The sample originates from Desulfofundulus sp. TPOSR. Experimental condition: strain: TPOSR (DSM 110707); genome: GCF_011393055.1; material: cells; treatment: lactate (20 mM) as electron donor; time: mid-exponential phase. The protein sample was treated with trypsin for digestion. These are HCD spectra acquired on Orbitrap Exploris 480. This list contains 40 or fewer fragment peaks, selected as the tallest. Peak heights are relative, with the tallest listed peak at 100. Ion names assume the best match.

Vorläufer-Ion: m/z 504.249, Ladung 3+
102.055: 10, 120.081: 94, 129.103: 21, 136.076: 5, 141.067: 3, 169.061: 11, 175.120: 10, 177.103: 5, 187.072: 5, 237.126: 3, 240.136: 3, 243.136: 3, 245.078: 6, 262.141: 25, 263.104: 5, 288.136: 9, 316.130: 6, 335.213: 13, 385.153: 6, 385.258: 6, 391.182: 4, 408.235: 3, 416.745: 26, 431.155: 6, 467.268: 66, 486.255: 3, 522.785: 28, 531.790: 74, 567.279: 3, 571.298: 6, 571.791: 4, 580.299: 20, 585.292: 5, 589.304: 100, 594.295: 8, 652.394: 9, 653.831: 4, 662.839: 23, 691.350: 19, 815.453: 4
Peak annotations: y1 175.120, y3 385.258, y6^2 335.213, y7^2 416.745, y8^2 467.268, y9^2 531.790, y10^2 589.304, y11^2 662.839, y12^2 691.350, b2 187.072, y6-NH3 652.394, y7-NH3 815.453, y7-NH3^2 408.235, y9-H2O^2 522.785, y10-H2O^2 580.299, y11-H2O^2 653.831, b2-H2O 169.061, b3-H2O 316.130, b4-H2O 431.155, a1 102.055, internal-DE 245.078, internal-FD 263.104, immonium F 120.081, immonium Y 136.076
ID: EGFDETYGARPLR - 99%
Chemical formula: C66H99N19O22
Share of listed intensity explained: 83%
Bond coverage: 9 of 12
Precursor neutral mass: 1509.725 Da
Residues the ladder does not order: G8-R10, P11-L12